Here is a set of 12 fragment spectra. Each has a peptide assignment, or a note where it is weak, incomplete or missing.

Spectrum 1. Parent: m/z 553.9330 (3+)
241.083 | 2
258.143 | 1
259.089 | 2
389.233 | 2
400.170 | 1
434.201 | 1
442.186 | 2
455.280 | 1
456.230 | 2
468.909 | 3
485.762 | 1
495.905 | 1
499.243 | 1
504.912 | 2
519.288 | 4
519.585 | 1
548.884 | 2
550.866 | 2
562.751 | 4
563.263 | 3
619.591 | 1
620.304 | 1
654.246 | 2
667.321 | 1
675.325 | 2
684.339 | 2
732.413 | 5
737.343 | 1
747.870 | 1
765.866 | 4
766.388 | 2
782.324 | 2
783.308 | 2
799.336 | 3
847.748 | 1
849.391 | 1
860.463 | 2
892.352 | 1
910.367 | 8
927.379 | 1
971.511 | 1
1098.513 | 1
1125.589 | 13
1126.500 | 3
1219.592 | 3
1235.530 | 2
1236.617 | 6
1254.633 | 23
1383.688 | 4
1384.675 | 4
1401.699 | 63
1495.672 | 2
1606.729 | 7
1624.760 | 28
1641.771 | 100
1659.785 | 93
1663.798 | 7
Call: EEFEHQQK[hydroxyisobutyryl]ELEK, fairly high
Matched intensity: 56%; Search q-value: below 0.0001; Source protein: Heat shock cognate 71 kDa protein (Hspa8, P63017); Residues: 590-601
Matched peaks: [(241.083, "b2-H2O"), (258.143, "y2-H2O"), (259.089, "b2"), (389.233, "y3"), (485.762, "y7-H2O(2+)"), (562.751, "b8-H2O(2+)"), (654.246, "b5-H2O"), (732.413, "y5"), (765.866, "y11(2+)"), (782.324, "b6-H2O"), (783.308, "b6-NH3"), (860.463, "y6"), (910.367, "b7-H2O"), (971.511, "y7-NH3"), (1125.589, "y8"), (1236.617, "y9-H2O"), (1254.633, "y9"), (1383.688, "y10-H2O"), (1384.675, "y10-NH3"), (1401.699, "y10"), (1495.672, "b11-H2O"), (1659.785, "prec")]

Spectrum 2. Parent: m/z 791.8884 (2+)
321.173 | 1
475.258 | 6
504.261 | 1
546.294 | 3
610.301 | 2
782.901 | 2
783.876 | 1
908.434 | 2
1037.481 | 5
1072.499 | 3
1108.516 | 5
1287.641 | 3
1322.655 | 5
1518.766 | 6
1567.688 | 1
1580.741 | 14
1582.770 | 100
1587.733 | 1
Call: M[Oxidation]LK[hydroxyisobutyryl]AEMEDLVSSK, low
Matched peaks: [(321.173, "y3"), (475.258, "b3"), (546.294, "b4"), (908.434, "y8"), (1037.481, "y9"), (1108.516, "y10"), (1322.655, "y11"), (1582.770, "prec")]

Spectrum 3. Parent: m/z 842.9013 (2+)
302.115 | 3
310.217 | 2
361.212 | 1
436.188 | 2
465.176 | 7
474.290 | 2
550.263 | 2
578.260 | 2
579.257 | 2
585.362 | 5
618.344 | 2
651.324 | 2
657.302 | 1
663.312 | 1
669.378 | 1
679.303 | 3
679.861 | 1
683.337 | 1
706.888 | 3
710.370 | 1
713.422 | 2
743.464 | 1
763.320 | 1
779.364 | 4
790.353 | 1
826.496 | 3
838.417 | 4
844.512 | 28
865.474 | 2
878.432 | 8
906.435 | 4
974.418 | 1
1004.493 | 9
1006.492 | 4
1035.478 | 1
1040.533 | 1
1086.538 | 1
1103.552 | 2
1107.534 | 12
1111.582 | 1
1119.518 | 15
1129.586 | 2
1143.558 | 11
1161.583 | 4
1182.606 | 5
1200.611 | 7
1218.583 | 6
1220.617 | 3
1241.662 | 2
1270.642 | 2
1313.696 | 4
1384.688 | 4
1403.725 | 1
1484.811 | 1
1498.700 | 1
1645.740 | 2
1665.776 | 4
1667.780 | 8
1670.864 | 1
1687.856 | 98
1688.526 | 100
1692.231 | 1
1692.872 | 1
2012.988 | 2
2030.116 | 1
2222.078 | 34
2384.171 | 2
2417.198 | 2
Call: WDYLTQVEK[hydroxyisobutyryl]EC[Carbamidomethyl]K, low
Matched peaks: [(302.115, "b2"), (436.188, "y3"), (465.176, "b3"), (550.263, "a4"), (578.260, "b4"), (679.303, "b5"), (683.337, "y10-H2O(2+)"), (779.364, "y5"), (790.353, "b6-NH3"), (878.432, "y6"), (906.435, "b7"), (1006.492, "y7"), (1035.478, "b8"), (1107.534, "y8"), (1220.617, "y9"), (1498.700, "y11")]

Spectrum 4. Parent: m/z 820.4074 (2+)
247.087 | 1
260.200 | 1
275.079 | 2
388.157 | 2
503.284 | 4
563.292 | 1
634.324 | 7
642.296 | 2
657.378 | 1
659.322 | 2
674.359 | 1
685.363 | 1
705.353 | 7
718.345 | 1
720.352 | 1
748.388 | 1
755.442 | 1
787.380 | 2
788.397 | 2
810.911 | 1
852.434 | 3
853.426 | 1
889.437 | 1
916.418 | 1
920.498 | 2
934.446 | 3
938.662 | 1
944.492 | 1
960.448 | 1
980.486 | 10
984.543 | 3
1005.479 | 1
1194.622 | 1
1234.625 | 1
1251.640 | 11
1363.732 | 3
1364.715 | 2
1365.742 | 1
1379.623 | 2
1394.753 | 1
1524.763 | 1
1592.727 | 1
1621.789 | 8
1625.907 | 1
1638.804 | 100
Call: NC[Carbamidomethyl]IGK[hydroxyisobutyryl]QFAMNELK picked at isotope +1, fairly high
Matched intensity: 81%; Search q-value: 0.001
Matched peaks: [(247.087, "a2"), (260.200, "y2"), (275.079, "b2"), (503.284, "y4"), (634.324, "y5"), (642.296, "b5-NH3"), (659.322, "b5"), (674.359, "y11-NH3(2+)"), (705.353, "y6"), (787.380, "b6"), (810.911, "prec-H2O(2+)"), (852.434, "y7"), (916.418, "b7-H2O"), (934.446, "b7"), (980.486, "y8"), (1005.479, "b8"), (1194.622, "y9"), (1234.625, "y10-NH3"), (1251.640, "y10"), (1364.715, "y11"), (1379.623, "b11"), (1524.763, "y12"), (1638.804, "prec")]

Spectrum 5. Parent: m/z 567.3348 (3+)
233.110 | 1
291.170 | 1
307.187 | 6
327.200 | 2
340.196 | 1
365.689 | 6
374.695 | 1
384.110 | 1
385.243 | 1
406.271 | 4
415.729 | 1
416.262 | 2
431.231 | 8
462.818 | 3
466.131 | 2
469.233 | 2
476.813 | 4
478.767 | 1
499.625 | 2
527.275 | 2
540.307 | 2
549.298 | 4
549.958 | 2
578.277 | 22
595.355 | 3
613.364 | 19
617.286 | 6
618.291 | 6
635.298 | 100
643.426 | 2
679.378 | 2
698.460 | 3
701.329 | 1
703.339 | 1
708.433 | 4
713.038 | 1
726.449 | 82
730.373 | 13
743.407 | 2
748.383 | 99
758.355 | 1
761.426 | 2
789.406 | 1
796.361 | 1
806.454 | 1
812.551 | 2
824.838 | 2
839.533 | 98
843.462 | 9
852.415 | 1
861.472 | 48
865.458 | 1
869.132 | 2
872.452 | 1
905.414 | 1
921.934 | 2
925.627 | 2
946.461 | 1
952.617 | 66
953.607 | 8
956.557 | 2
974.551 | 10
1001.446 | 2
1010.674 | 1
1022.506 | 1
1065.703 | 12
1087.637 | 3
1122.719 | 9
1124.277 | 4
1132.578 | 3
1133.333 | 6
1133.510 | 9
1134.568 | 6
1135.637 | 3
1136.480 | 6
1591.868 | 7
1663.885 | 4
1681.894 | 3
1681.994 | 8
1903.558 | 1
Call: RELK[hydroxyisobutyryl]LLLLGTGESGK, fairly high
Matched intensity: 81%; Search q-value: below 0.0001
Matched peaks: [(291.170, "y3"), (307.187, "b4(2+)"), (365.689, "y8-H2O(2+)"), (374.695, "y8(2+)"), (385.243, "internal LLGT"), (476.813, "b7(2+)"), (578.277, "y6"), (595.355, "b4-H2O"), (613.364, "b4"), (617.286, "y7-H2O"), (635.298, "y7"), (698.460, "a5"), (708.433, "b5-H2O"), (726.449, "b5"), (730.373, "y8-H2O"), (748.383, "y8"), (839.533, "b6"), (843.462, "y9-H2O"), (861.472, "y9"), (952.617, "b7"), (974.551, "y10"), (1065.703, "b8"), (1087.637, "y11"), (1122.719, "b9")]

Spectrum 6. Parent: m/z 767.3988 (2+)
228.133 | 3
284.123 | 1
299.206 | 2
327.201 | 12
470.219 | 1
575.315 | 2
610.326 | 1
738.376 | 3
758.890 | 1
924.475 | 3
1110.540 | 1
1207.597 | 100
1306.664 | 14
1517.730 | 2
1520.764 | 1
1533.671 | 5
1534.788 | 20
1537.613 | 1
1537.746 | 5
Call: NLVPGESVYGEK[hydroxyisobutyryl]R, fairly high
Matched intensity: 80%; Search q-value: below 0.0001; Source protein: rRNA 2'-O-methyltransferase fibrillarin (Fbl, P35550); Residues: 116-128
Matched peaks: [(228.133, "b2"), (284.123, "internal PGE"), (299.206, "a3"), (327.201, "b3"), (575.315, "y4"), (610.326, "b6"), (738.376, "y5"), (758.890, "prec-NH3(2+)"), (924.475, "y7"), (1110.540, "y9"), (1207.597, "y10"), (1306.664, "y11")]

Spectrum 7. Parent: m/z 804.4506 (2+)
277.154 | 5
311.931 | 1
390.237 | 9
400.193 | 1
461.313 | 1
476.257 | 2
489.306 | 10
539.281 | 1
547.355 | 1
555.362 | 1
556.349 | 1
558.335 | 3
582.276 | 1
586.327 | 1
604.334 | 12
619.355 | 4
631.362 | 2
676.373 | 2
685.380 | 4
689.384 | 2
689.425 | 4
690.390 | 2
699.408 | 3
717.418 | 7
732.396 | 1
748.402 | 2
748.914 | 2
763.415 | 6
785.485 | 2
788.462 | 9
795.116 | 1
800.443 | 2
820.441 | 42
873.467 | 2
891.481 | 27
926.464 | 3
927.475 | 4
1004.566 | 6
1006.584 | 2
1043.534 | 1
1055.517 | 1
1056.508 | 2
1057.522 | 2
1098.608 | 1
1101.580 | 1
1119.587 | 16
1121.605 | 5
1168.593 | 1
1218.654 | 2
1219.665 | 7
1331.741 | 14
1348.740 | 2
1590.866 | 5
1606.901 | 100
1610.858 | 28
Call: LYLVDLAGSEK[hydroxyisobutyryl]VSK, fairly high
Matched intensity: 47%; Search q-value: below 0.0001
Matched peaks: [(277.154, "b2"), (390.237, "b3"), (461.313, "a4"), (489.306, "b4"), (586.327, "b5-H2O"), (604.334, "b5"), (689.425, "a6"), (699.408, "b6-H2O"), (717.418, "b6"), (763.415, "y6"), (788.462, "b7"), (820.441, "y7"), (873.467, "y8-H2O"), (891.481, "y8"), (1004.566, "y9"), (1043.534, "b10-H2O"), (1101.580, "y10-H2O"), (1119.587, "y10"), (1218.654, "y11"), (1331.741, "y12")]

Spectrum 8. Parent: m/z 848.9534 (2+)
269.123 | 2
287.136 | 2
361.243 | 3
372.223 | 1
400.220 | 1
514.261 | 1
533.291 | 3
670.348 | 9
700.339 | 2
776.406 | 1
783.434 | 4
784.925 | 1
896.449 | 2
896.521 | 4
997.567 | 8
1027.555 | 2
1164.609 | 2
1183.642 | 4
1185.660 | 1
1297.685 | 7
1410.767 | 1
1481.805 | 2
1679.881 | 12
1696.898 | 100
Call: GASAINWTLIHGDK[hydroxyisobutyryl]K, fairly high
Matched intensity: 92%; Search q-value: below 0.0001; Source protein: Cytosolic 10-formyltetrahydrofolate dehydrogenase (Aldh1l1, Q8R0Y6); Residues: 115-129
Matched peaks: [(269.123, "b4-H2O"), (287.136, "b4"), (361.243, "y2"), (372.223, "a5"), (400.220, "b5"), (514.261, "b6"), (533.291, "y4"), (670.348, "y5"), (700.339, "b7"), (776.406, "y13-NH3(2+)"), (783.434, "y6"), (784.925, "y13(2+)"), (896.521, "y7"), (997.567, "y8"), (1027.555, "b10"), (1164.609, "b11"), (1183.642, "y9"), (1297.685, "y10"), (1410.767, "y11"), (1481.805, "y12"), (1696.898, "prec")]

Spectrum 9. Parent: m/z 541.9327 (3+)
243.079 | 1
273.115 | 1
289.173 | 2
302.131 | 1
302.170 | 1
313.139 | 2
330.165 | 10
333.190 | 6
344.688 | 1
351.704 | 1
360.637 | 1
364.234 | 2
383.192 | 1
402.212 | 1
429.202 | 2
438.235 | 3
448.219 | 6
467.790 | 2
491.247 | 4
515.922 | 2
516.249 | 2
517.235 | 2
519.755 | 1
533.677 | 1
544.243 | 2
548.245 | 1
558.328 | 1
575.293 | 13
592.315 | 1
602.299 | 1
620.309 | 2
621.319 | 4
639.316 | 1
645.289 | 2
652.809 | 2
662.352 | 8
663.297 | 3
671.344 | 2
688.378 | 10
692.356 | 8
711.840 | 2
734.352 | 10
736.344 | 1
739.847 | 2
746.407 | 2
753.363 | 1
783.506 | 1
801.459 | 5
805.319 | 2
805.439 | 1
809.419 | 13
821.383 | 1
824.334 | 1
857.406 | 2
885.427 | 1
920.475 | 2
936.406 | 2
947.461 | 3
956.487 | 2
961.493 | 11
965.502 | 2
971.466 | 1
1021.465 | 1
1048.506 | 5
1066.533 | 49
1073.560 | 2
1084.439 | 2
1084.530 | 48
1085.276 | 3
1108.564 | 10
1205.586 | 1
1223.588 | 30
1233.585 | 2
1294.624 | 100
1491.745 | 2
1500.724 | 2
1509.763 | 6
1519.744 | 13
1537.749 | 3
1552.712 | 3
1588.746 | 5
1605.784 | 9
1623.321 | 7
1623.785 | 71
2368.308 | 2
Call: DK[hydroxyisobutyryl]ADFC[Carbamidomethyl]IIHYAGK, fairly high
Matched intensity: 50%; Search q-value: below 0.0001
Matched peaks: [(302.170, "a2"), (313.139, "b2-NH3"), (330.165, "b2"), (344.688, "y6(2+)"), (364.234, "internal IIH"), (383.192, "b3-H2O"), (438.235, "y4"), (516.249, "b8-H2O(2+)"), (575.293, "y5"), (645.289, "b5-H2O"), (663.297, "b5"), (671.344, "y6-NH3"), (688.378, "y6"), (801.459, "y7"), (805.319, "b6-H2O"), (936.406, "b7"), (961.493, "y8"), (1108.564, "y9"), (1205.586, "y10-H2O"), (1223.588, "y10"), (1294.624, "y11"), (1623.785, "prec")]

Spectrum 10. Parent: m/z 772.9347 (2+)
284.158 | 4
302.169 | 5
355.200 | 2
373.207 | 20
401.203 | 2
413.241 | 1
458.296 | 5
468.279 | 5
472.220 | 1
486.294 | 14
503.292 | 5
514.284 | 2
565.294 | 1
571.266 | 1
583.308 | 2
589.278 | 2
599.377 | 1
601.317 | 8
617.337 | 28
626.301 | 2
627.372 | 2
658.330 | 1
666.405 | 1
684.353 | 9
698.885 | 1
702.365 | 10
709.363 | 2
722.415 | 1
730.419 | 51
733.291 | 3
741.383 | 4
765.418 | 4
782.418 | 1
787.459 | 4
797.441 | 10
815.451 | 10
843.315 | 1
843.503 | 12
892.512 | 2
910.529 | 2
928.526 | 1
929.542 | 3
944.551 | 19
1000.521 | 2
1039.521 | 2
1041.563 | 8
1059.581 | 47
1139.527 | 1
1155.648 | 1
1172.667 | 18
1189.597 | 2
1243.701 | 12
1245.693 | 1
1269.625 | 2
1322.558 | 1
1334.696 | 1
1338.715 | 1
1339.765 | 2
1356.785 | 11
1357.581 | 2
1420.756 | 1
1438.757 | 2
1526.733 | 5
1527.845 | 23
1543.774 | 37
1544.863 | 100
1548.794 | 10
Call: TSIAIDTIINQK[Lactyl]R, medium
Matched peaks: [(284.158, "b3-H2O"), (302.169, "b3"), (355.200, "b4-H2O"), (373.207, "b4"), (401.203, "internal AIDT"), (413.241, "internal IAID"), (458.296, "a5"), (468.279, "b5-H2O"), (486.294, "b5"), (503.292, "y3"), (583.308, "b6-H2O"), (601.317, "b6"), (617.337, "y4"), (684.353, "b7-H2O"), (702.365, "b7"), (722.415, "y12(2+)"), (730.419, "y5"), (787.459, "a8"), (797.441, "b8-H2O"), (815.451, "b8"), (843.503, "y6"), (910.529, "b9-H2O"), (928.526, "b9"), (944.551, "y7"), (1041.563, "y8-H2O"), (1059.581, "y8"), (1155.648, "y9-NH3"), (1172.667, "y9"), (1243.701, "y10"), (1339.765, "y11-NH3"), (1356.785, "y11"), (1544.863, "prec")]

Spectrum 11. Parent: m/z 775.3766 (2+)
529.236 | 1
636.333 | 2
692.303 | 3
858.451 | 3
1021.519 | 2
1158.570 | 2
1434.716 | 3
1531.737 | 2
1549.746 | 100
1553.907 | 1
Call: DYLHYHIK[hydroxyisobutyryl]C[Carbamidomethyl]SK, very low
Matched peaks: [(529.236, "b4"), (636.333, "y9(2+)"), (692.303, "b5"), (858.451, "y6"), (1021.519, "y7"), (1158.570, "y8"), (1434.716, "y10"), (1549.746, "prec")]

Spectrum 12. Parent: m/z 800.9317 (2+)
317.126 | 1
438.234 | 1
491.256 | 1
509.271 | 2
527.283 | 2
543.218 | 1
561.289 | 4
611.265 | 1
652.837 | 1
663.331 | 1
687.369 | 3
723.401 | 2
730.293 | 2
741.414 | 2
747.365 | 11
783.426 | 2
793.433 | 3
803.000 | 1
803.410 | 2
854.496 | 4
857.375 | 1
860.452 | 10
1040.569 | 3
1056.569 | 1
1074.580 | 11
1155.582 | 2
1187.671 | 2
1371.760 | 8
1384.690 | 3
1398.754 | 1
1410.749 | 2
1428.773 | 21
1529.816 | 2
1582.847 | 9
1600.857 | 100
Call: ATGPSIK[hydroxyisobutyryl]IWDLEGK, fairly high
Matched intensity: 84%; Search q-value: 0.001; Source protein: Small ribosomal subunit protein RACK1 (Rack1, P68040); Residues: 251-264
Matched peaks: [(509.271, "b6-H2O"), (527.283, "b6"), (561.289, "y5"), (723.401, "b7-H2O"), (741.414, "b7"), (747.365, "y6"), (854.496, "b8"), (860.452, "y7"), (1040.569, "b9"), (1056.569, "y8-H2O"), (1074.580, "y8"), (1187.671, "y9"), (1371.760, "y11"), (1410.749, "y12-H2O"), (1428.773, "y12"), (1529.816, "y13"), (1600.857, "prec")]

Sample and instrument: Species of origin: Mus musculus. Cleavage enzyme: trypsin. Instrument for these spectra: timsTOF Pro. The software merged each recognised isotope cluster into one peak at charge 1.